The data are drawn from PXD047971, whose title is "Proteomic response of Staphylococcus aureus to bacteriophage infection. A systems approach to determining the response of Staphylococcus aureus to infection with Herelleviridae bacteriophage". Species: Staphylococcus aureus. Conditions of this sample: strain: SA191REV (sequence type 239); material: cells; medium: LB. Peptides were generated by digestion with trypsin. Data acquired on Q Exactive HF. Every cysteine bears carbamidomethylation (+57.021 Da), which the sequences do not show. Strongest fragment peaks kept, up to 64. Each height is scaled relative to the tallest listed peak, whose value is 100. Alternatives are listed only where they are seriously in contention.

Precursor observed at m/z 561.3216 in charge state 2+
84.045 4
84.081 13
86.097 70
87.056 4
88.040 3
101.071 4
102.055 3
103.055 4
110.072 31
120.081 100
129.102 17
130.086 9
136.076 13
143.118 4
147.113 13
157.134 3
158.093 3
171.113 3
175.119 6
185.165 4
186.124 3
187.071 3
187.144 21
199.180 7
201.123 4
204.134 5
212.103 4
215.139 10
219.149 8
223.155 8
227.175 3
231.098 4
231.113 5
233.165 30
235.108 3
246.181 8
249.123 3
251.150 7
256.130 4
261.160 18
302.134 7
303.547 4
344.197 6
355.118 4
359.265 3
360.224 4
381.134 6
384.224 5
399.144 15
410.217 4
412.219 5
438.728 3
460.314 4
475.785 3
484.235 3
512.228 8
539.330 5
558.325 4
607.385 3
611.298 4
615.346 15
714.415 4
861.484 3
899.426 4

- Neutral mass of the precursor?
  1120.629 Da, the result of (m/z minus 1.00728) times 2.

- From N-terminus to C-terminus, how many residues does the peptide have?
  Residue count: 11.

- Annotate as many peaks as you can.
  147.113 = y1, 204.134 = y2, 360.224 = y4, 558.325 = y6, 615.346 = y7, 714.415 = y8, 861.484 = y9, 261.160 = b2, 129.102 = y1-H2O, 130.086 = y1-NH3, 186.124 = y2-H2O, 233.165 = a2, 256.130 = internal GPT, 412.219 = internal PTGVG, 84.081 = imm. K-NH3, 86.097 = imm. L/I, 120.081 = imm. F

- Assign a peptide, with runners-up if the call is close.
    FLFVGPTGVGK, probability 99%